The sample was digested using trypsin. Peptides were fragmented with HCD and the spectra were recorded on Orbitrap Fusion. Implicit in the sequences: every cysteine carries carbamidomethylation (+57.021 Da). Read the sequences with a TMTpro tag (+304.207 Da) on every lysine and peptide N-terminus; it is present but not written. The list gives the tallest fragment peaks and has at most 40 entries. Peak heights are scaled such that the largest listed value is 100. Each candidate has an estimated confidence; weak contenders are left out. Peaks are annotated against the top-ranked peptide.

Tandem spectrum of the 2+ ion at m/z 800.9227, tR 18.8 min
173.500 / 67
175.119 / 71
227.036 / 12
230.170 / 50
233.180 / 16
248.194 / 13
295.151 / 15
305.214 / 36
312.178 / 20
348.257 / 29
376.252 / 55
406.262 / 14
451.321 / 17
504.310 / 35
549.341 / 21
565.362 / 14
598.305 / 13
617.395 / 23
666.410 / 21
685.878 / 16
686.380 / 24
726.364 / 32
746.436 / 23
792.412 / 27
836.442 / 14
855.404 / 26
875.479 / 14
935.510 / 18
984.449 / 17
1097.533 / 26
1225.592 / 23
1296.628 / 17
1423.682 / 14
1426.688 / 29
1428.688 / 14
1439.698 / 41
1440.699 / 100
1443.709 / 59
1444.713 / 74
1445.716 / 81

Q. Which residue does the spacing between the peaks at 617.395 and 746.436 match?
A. The interval measures 129.041 and matches glutamate (E), residue mass 129.043.

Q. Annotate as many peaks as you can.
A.
* 175.119 = y(1)
* 295.151 = y(2)-NH3
* 305.214 = cleaved tag
* 312.178 = y(2)
* 348.257 = a(1)
* 376.252 = b(1)
* 504.310 = b(2)
* 598.305 = y(5)
* 617.395 = b(3)
* 726.364 = y(6)
* 746.436 = b(4)
* 792.412 = prec-NH3(2+)
* 855.404 = y(7)
* 875.479 = b(5)
* 984.449 = y(8)
* 1097.533 = y(9)
* 1225.592 = y(10)

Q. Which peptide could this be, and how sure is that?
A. AQLEEQASQHR
Estimated confidence: confident

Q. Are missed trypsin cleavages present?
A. Zero.